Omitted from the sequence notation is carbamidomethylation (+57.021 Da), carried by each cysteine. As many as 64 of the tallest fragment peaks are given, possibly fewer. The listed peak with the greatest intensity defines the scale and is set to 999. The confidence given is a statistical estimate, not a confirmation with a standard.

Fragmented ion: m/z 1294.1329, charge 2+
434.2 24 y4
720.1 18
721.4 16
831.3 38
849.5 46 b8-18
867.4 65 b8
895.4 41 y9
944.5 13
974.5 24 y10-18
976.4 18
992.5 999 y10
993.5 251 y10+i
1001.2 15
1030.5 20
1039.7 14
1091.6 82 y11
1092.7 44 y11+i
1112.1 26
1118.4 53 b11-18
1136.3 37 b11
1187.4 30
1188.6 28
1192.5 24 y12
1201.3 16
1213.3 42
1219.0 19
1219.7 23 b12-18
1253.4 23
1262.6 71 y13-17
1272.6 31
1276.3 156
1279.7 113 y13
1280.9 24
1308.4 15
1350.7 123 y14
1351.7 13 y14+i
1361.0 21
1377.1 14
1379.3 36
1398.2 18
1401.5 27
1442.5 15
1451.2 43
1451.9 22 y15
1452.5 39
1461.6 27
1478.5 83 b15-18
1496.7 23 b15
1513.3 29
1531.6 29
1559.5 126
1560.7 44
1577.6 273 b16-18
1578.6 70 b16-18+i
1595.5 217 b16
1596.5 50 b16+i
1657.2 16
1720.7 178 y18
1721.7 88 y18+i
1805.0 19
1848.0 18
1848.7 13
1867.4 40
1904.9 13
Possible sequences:
  VVTTM[Oxidation]ATM[Oxidation]PTATASTVPSSSTVGTTR | 0.90
Mods: oxidation on M5 and oxidation on M8
Molecular formula: C105H183N29O42S2
Share of listed intensity explained: 73%
Backbone bonds with an ion: 9 of 25
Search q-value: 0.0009
Protein's organism: Homo sapiens
Stretches of unproven order: V1-M8, P9-A11, S18-V22, G23-R26

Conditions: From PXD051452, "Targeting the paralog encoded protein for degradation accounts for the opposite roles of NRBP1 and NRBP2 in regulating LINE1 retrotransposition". Source species: Homo sapiens. Enzymatic digestion was performed using trypsin. Low-resolution MS/MS; allow 0.5 m/z on fragment masses.